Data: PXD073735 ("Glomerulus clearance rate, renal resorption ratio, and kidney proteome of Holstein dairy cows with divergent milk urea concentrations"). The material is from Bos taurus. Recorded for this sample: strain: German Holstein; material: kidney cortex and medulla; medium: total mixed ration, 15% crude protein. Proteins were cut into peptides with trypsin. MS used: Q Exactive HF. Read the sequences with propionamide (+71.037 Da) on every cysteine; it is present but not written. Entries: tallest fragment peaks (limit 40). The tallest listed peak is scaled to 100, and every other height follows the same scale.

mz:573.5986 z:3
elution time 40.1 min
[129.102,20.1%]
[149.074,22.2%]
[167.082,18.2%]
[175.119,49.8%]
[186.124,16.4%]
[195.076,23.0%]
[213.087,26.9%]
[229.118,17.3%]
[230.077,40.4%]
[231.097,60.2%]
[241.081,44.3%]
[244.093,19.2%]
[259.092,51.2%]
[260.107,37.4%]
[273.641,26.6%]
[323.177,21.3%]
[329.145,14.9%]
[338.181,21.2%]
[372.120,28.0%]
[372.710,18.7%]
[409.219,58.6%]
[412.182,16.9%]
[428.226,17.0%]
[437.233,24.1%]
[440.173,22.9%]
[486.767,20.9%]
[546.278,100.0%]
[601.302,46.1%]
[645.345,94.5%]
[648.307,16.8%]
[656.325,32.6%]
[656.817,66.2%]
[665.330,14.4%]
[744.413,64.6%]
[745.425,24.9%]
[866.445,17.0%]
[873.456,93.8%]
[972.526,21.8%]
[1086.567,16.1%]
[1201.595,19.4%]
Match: EEMQN[Deamidated]NVEVVHAYR, 80% or EEMQNN[Deamidated]VEVVHAYR, 20%
The site of the modification is ambiguous.
Protein match: Protein NDRG1 (NDRG1, Q3SYX0)
Location: 199-212
Precursor neutral mass: 1717.774 Da
Peaks accounted for, taking the likeliest candidate: {"175.12": "y1", "338.18": "y2", "409.22": "y3", "546.28": "y4", "273.64": "y4++", "645.35": "y5", "323.18": "y5++", "744.41": "y6", "372.71": "y6++", "873.46": "y7", "437.23": "y7++", "972.53": "y8", "486.77": "y8++", "1086.57": "y9", "1201.60": "y10", "601.30": "y10++", "665.33": "y11++", "259.09": "b2", "428.23": "y7-H2O++", "656.33": "y11-H2O++", "656.82": "y11-NH3++", "241.08": "b2-H2O", "372.12": "b3-H2O", "231.10": "a2", "229.12": "int VE", "230.08": "int N[Deamidated]N", "244.09": "int QN[Deamidated]", "260.11": "int MQ", "329.15": "int N[Deamidated]NV"}